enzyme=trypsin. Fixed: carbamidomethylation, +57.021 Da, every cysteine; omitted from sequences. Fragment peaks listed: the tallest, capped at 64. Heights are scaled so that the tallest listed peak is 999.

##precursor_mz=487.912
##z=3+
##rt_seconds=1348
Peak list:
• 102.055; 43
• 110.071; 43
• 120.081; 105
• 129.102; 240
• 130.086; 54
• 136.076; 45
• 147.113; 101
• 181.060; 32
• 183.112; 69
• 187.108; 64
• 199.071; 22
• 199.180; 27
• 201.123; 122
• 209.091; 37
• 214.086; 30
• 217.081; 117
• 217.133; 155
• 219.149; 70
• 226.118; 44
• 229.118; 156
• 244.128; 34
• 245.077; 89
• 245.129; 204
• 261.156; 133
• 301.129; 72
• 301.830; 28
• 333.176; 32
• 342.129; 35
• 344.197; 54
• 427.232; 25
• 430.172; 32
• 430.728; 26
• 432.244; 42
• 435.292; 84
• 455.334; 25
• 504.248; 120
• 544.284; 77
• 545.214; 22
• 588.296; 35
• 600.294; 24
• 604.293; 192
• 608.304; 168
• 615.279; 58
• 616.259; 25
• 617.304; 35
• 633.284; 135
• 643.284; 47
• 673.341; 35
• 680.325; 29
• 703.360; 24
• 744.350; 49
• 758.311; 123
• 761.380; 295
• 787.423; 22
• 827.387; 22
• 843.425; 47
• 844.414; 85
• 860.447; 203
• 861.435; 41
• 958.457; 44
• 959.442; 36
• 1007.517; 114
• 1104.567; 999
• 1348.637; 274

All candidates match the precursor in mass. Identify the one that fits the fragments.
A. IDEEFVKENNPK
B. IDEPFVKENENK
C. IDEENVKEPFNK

IDEPFVKENENK, candidate B. Matches among the b and y ions: 6 for A, 11 for B and 6 for C.

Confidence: confident
Matched peaks: 102.055 = E immonium, 120.081 = F immonium, 129.102 = y1-H2O, 130.086 = y1-NH3, 147.113 = y1, 201.123 = a2, 217.081 = internal DE-CO, 217.133 = internal PF-CO, 229.118 = b2, 244.128 = y2-NH3, 245.077 = internal DE, 245.129 = internal PF, 261.156 = y2, 342.129 = internal DEP, 344.197 = internal PFV, 430.728 = y7^2+, 608.304 = y10-H2O^2+, 615.279 = y5-H2O, 616.259 = y5-NH3, 617.304 = y10^2+, 633.284 = y5, 744.350 = y6-NH3, 761.380 = y6, 843.425 = y7-NH3, 860.447 = y7, 1007.517 = y8, 1104.567 = y9, 1348.637 = y11